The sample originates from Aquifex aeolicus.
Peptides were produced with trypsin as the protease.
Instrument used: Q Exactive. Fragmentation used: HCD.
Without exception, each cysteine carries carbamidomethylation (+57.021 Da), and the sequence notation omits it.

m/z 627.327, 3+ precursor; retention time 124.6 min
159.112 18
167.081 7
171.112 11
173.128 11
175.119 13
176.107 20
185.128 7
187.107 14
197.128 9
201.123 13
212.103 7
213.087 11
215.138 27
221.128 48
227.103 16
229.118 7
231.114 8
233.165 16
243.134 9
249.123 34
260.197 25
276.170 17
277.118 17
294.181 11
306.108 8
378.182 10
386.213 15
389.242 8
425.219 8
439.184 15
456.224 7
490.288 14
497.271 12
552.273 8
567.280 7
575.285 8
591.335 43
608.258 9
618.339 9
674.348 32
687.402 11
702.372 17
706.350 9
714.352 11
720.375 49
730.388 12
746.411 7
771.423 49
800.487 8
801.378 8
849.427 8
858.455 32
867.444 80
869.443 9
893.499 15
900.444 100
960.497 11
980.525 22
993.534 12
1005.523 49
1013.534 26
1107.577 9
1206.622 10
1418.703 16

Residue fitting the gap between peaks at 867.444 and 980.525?
The step is 113.081; leucine or isoleucine (L/I) has residue mass 113.084 and matches it.

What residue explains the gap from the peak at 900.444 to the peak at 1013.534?
The difference is 113.090, which corresponds to leucine or isoleucine (L/I), residue mass 113.084.

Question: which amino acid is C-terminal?
The residue is lysine (K).

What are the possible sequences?
1. VSFKPDPEIFETTEIK 99%

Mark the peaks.
b8 at 900.444; y7 at 867.444; y6 at 720.375; y5 at 591.335; internal FE-CO at 249.123; b6 at 674.348; internal EI-CO at 215.138; b9 at 1013.534; y2 at 260.197; y8 at 980.525; a2 at 159.112; internal FE at 277.118; internal FK at 276.170; y6-H2O at 702.372; y12 at 1418.703; internal PE at 227.103; internal PDPE at 439.184; y4 at 490.288; b2 at 187.107; internal PD at 213.087; y10 at 1206.622; internal EI at 243.134; y7-H2O at 849.427; y7-H2O++ at 425.219; y3 at 389.242

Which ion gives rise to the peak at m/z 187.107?
What appears at m/z 187.107 is b2, namely the first 2 residues (VS), charge 1+.